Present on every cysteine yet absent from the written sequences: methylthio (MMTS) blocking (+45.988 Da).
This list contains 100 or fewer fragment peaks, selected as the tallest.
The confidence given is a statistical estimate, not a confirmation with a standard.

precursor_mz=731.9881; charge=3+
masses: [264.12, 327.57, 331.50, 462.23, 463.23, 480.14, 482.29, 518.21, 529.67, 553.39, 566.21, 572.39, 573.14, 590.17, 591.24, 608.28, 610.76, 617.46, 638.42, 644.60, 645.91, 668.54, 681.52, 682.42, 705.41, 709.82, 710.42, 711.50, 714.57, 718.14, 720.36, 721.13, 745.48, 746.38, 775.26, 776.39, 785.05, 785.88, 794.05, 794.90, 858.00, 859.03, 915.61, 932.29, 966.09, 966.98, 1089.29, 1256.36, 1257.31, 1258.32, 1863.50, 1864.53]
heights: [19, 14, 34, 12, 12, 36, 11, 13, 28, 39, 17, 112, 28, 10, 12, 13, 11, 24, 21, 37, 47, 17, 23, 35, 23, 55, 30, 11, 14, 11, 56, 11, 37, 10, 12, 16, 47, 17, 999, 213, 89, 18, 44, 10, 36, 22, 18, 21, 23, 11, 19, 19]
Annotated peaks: y2 331.50, y12(2+) 553.39, y15(2+) 645.91, y16(2+) 681.52, y17(2+) 709.82, y18(2+) 745.48, y19(2+) 794.05, y19(3+) 529.67, y20(2+) 858.00, y20(3+) 572.39, y21(2+) 915.61, y22(2+) 966.09, y22(3+) 644.60, y23(3+) 682.42, b4 480.14, b6 705.41, y19-H2O(2+) 785.05
Suggested sequence: CNTDKPAGAGGAPGGGGYGGGDRR
Match confidence: fairly confident
Modifications: only the fixed ones
Calculated mass: 2192.9440 Da
Precursor mass error: -0.7 ppm
Matched intensity: 68%
Measured neutral mass: 2192.942 Da
Order taken from the database: G10-A12, P13-D22

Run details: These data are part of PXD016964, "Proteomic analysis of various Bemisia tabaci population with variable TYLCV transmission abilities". The sample originates from Bemisia tabaci. Conditions of this sample: material: whole adult insects; medium: cotton seedlings. Protein cleavage by trypsin. The instrument was LTQ Orbitrap Velos. MS2 resolution: low (0.5 m/z tolerance).